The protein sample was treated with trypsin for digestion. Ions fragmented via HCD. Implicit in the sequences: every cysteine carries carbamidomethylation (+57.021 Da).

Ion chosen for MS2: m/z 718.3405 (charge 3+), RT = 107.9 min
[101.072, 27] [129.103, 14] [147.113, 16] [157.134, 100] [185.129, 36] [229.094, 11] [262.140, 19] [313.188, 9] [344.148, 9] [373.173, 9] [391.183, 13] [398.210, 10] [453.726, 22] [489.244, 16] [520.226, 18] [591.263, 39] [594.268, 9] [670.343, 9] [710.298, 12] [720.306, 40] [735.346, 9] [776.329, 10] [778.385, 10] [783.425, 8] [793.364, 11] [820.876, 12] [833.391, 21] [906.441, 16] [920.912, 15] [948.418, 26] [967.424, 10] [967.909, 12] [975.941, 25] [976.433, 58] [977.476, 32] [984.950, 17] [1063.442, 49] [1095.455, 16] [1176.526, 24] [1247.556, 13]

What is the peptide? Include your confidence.
ALQEAHQQALDDLQ(+0.98)AEEDK
Confidence in the match: almost certain

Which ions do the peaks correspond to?
147.113  y1
262.140  y2
391.183  y3
520.226  y4
591.263  y5
720.306  y6
833.391  y7
948.418  y8
1063.442  y9
1176.526  y10
1247.556  y11
820.876  y14++
920.912  y16++
984.950  y17++
185.129  b2
313.188  b3
778.385  b7
906.441  b8
453.726  b8++
977.476  b9
489.244  b9++
129.103  y1-H2O
373.173  y3-H2O
975.941  y17-H2O++
976.433  y17-NH3++
157.134  a2
344.148  internal LDD
101.072  immonium Q

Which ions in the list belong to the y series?
y1, y2, y3, y4, y5, y6, y7, y8, y9, y10, y11, y14, y16 and y17.

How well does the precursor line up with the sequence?
With a calculated m/z of 718.3380, the error comes to +3.5 ppm.

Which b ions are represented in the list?
b2, b3, b7, b8 and b9.

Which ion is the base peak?
The ion at m/z 157.134 is a2, corresponding to the first 2 residues (AL), charge 1+, minus CO.